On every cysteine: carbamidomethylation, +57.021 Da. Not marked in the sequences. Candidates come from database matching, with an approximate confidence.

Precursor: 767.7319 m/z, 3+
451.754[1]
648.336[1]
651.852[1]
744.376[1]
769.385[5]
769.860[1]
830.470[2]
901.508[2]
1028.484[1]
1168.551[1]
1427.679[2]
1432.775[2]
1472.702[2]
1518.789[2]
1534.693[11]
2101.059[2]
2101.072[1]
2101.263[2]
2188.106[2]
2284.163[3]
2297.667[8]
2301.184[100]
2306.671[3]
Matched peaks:
mz,ion
830.47,y7
901.51,y8 +A
2101.07,y18
2188.11,y19 +S
1028.48,b9
1168.55,b11-H2O
2301.18,precursor
What it could be:
1. LSSQQFHEAASK[hydroxyisobutyryl]AESTIKPR [40%]

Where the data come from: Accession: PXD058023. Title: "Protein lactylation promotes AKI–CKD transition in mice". The sample was sourced from Mus musculus. Protein digestion was performed with trypsin. Instrument = timsTOF Pro. Where isotope peaks gave a fragment's charge, it was converted to its singly charged m/z.